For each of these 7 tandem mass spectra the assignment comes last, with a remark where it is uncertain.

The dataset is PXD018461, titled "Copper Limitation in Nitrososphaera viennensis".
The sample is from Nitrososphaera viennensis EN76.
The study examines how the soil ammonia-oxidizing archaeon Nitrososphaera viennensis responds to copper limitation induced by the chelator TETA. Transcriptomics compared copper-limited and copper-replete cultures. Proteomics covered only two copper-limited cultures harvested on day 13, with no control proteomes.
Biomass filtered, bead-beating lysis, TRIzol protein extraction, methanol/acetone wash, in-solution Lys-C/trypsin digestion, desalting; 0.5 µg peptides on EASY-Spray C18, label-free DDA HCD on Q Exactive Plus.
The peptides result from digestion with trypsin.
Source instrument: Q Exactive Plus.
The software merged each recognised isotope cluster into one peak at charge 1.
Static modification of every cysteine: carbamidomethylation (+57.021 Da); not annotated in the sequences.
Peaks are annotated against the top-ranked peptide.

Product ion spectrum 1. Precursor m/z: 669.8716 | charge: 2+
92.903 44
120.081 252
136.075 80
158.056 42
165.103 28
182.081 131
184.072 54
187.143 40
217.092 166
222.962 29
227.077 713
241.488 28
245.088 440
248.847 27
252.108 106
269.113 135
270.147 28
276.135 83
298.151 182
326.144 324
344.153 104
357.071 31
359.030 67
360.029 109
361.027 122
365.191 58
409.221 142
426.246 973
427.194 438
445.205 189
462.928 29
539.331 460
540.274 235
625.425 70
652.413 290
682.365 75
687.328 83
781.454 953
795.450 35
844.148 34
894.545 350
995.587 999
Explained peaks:
m/z 158.056: b2
m/z 217.092: a3
m/z 227.077: b3-18
m/z 245.088: b3
m/z 326.144: b4-18
m/z 344.153: b4
m/z 409.221: y4-17
m/z 426.246: y4
m/z 427.194: b5-18
m/z 445.205: b5
m/z 539.331: y5
m/z 540.274: b6-18
m/z 652.413: y6
m/z 687.328: b7
m/z 781.454: y7
m/z 894.545: y8
m/z 995.587: y9
Rank 1: [Carbamyl]-GGSVTLEIIPGPR
Probability correct: 0.90
Mass error: -1.2 ppm | Source protein: Small ribosomal subunit protein uS5 (rps5p, A0A060HQ02) | Position in protein: 143-155 | Residues the ladder does not order: G1-G2, P10-R13

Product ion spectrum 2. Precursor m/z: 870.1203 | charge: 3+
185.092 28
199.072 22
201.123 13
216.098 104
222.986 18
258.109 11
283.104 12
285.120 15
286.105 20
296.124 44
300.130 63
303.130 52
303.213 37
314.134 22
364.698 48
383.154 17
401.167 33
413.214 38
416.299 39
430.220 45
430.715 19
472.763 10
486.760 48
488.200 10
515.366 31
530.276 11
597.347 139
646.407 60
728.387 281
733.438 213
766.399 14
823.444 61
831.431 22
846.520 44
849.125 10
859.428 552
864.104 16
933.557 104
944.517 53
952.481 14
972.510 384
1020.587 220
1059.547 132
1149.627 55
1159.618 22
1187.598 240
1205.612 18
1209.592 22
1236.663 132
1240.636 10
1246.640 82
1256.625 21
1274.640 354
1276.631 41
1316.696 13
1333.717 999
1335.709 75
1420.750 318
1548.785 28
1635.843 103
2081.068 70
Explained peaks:
m/z 185.092: internal SP
m/z 201.123: internal IS
m/z 216.098: internal SQ
m/z 285.120: internal SQS-18
m/z 296.124: internal PSE-18
m/z 303.130: internal SQS
m/z 303.213: y2
m/z 314.134: internal PSE
m/z 364.698: b6(2+)
m/z 401.167: internal SPSE
m/z 416.299: y3
m/z 430.220: b7(2+)
m/z 486.760: b8(2+)
m/z 488.200: internal PSESS
m/z 515.366: y4
m/z 530.276: b9(2+)
m/z 597.347: b5
m/z 646.407: y5
m/z 728.387: b6
m/z 733.438: y6
m/z 766.399: y14-17(2+)
m/z 831.431: a7
m/z 846.520: y7
m/z 859.428: b7
m/z 864.104: parent-17(3+)
m/z 933.557: y8
m/z 944.517: a8
m/z 972.510: b8
m/z 1020.587: y9
m/z 1059.547: b9
m/z 1149.627: y10
m/z 1187.598: b10
m/z 1236.663: y11
m/z 1246.640: a11
m/z 1256.625: b11-18
m/z 1274.640: b11
m/z 1316.696: y12-17
m/z 1333.717: y12
m/z 1420.750: y13
m/z 1635.843: y15
Rank 1: NRVNIMMISQSPSESSISMVLRK at M+1
Probability correct: 0.95
Source protein: Aspartokinase (thrA, A0A060HPC4) | Position in protein: 349-371 | Residues the ladder does not order: N1-I5, R22-K23

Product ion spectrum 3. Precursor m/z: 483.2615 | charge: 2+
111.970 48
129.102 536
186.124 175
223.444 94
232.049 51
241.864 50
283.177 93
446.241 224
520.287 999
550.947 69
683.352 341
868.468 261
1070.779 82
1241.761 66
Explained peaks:
m/z 186.124: internal GK
m/z 283.177: b3
m/z 446.241: b4
m/z 520.287: y4
m/z 683.352: y5
m/z 868.468: y7
Rank 1: PGKYPFTR
Probability correct: 0.65

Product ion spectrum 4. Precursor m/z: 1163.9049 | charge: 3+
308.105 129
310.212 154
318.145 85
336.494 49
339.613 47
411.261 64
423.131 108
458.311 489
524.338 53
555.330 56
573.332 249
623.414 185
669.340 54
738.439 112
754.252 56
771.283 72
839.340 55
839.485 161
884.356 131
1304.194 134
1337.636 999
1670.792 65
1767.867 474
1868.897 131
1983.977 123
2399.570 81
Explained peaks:
m/z 308.105: b2
m/z 310.212: internal PIV
m/z 318.145: internal PGY
m/z 411.261: internal PIVT
m/z 423.131: b3
m/z 458.311: y4
m/z 524.338: internal PIVTL
m/z 573.332: y5
m/z 623.414: internal PIVTLV
m/z 754.252: b6-17
m/z 771.283: b6
m/z 884.356: b7
m/z 1337.636: y12
m/z 1670.792: y15
m/z 1767.867: y16
m/z 1868.897: y17
Rank 1: FCDSFNIPIVTLVDTPGYLPGTDQEHN[Deamidated]GIIR
Probability correct: 0.90
Mass error: +0.2 ppm | Source protein: Acetyl-CoA/ propionyl-CoA carboxylase, carboxyltransferase subunit (accB, A0A060HG54) | Position in protein: 347-377 | Residues the ladder does not order: F1-C2, S4-N6, P8-D14, G17-L19, P20-H26, G28-R31

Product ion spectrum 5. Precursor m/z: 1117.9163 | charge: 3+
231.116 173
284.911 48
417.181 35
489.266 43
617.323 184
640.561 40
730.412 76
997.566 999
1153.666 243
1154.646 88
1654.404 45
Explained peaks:
m/z 489.266: y5
m/z 617.323: y7
m/z 730.412: y8
m/z 997.566: y11
m/z 1153.666: y13
Rank 1: M[Oxidation]VIPVSAYLDGQYGVSDLCIGVPAVIGAGGVEK at M+1
Probability correct: 0.55

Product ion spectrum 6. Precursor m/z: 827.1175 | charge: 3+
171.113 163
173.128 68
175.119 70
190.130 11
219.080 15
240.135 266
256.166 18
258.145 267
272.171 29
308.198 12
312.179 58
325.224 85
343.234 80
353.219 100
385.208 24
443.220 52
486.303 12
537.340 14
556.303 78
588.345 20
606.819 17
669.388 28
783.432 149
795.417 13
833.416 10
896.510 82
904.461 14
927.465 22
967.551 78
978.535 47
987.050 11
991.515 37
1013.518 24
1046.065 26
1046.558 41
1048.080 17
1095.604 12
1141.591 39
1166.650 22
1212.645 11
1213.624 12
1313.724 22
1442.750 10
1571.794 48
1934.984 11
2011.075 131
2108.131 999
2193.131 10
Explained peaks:
m/z 171.113: b2
m/z 175.119: y1
m/z 240.135: b3-18
m/z 258.145: b3
m/z 308.198: internal IPP
m/z 312.179: y2
m/z 325.224: internal LTK-18
m/z 343.234: internal LTK
m/z 353.219: b4-18
m/z 443.220: y3
m/z 537.340: internal PPLTK
m/z 556.303: y4
m/z 669.388: y5
m/z 783.432: y6
m/z 896.510: y7
m/z 967.551: y8
m/z 1046.065: y18-17(2+)
m/z 1046.558: y18-17(2+) 13C
m/z 1095.604: y9
m/z 1166.650: y10
m/z 1313.724: y11
m/z 1442.750: y12
m/z 1571.794: y13
m/z 2011.075: y17
m/z 2108.131: y18
Rank 1: VASIPPLTKEEFAQAINILMHR at M+1
Probability correct: 0.90
Source protein: Aldo/keto reductase (NVIE_005970, A0A060HHH8) | Position in protein: 412-433 | Residues the ladder does not order: V1-A2, P6-K9

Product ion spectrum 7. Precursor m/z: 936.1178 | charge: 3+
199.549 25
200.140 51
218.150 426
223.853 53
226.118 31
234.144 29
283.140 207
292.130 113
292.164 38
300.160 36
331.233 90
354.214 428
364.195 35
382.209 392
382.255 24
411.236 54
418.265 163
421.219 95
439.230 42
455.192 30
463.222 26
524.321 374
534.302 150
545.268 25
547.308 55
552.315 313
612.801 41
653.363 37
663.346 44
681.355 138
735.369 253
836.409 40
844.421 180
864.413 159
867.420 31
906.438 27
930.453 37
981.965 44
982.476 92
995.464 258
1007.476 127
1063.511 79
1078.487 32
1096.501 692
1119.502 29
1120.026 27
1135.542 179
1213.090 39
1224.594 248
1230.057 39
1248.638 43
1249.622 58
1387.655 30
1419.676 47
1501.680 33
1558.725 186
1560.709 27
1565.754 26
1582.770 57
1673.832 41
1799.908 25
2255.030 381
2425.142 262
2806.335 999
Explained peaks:
m/z 200.140: y2-18
m/z 218.150: y2
m/z 226.118: b2
m/z 283.140: b3
m/z 292.130: internal YQ
m/z 292.164: internal YK
m/z 331.233: y3
m/z 354.214: a4
m/z 364.195: b4-18
m/z 382.209: b4
m/z 411.236: a5
m/z 418.265: y4
m/z 421.219: b5-18
m/z 439.230: b5
m/z 455.192: internal YYQ
m/z 463.222: internal GIEY
m/z 524.321: a6
m/z 534.302: b6-18
m/z 547.308: y5
m/z 552.315: b6
m/z 612.801: y11(2+)
m/z 653.363: a7
m/z 663.346: b7-18
m/z 681.355: b7
m/z 735.369: y7
m/z 836.409: y15(2+)
m/z 844.421: b8
m/z 864.413: y8
m/z 930.453: parent-17(3+)
m/z 981.965: y17(2+)
m/z 995.464: y9
m/z 1007.476: b9
m/z 1063.511: y18(2+)
m/z 1078.487: y10-18
m/z 1096.501: y10
m/z 1119.502: y19-17(2+)
m/z 1135.542: b10
m/z 1224.594: y11
m/z 1230.057: b22-17(2+)
m/z 1248.638: b11
m/z 1387.655: y12
m/z 1419.676: b13
m/z 1558.725: y14
m/z 1582.770: b14
m/z 2255.030: y19
m/z 2425.142: y21
m/z 2806.335: parent
Rank 1: KN[Ammonia-loss]GVGIEYYQLGNYKTMEGMESIAK
Probability correct: 0.65